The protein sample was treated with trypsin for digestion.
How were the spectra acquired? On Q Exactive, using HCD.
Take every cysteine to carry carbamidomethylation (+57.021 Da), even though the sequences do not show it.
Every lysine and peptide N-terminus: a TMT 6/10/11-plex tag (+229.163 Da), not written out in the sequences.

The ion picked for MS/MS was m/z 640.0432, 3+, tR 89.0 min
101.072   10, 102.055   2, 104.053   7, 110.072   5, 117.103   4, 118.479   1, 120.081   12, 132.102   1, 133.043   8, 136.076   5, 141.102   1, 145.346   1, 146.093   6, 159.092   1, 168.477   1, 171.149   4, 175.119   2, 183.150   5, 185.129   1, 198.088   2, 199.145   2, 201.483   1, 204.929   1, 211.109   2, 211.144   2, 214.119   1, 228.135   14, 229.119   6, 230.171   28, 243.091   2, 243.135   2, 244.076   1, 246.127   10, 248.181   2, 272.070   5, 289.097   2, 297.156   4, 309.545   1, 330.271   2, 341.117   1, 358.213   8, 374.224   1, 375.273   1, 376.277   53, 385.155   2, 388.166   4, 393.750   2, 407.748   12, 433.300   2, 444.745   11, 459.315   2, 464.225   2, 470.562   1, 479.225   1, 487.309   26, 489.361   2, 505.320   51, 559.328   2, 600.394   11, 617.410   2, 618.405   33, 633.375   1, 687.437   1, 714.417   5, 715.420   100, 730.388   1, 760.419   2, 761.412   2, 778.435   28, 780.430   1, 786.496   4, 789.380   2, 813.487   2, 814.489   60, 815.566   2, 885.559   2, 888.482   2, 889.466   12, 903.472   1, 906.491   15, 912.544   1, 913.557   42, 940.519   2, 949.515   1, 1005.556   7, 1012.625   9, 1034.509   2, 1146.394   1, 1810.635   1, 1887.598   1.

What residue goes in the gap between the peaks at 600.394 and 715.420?
For a gap of 115.026, the match is aspartate (D), with residue mass 115.027.

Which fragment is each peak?
y1 +K = 376.277 | y2 +E = 505.320 | y3 +L = 618.405 | y4 +C = 778.435 | y5 +Q = 906.491 | y6 +V = 1005.556 | b2 +SG = 374.224 | b3 +L = 487.309 | b4 +L = 600.394 | b5 +D = 715.420 | b6 +V = 814.489 | b7 +V = 913.557 | b8 +V = 1012.625 | y4-H2O = 760.419 | y4-NH3 = 761.412 | y5-H2O = 888.482 | y5-NH3 = 889.466 | y5-H2O++ = 444.745 | a3 = 459.315 | a6 = 786.496 | a7 = 885.559 | internal VV-CO = 171.149 | internal VV = 199.145 | internal VQ = 228.135 | internal LD = 229.119 | internal LE = 243.135 | internal QC = 289.097 | internal VQC = 388.166 | imm Q = 101.072 | imm E = 102.055 | imm C(cam) = 133.043 | tag ion = 230.171

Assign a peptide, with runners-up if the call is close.
SGLLDVVVQCLEK [0.99]

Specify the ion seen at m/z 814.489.
At m/z 814.489: b6, corresponding to the first 6 residues (SGLLDV), charge 1+.

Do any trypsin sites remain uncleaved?
There are none.

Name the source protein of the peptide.
HEAT repeat containing 3 (HEATR3, I3J3Z4), residues 182 to 194.

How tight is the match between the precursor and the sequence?
The theoretical m/z is 640.0410, which gives an error of +3.5 ppm.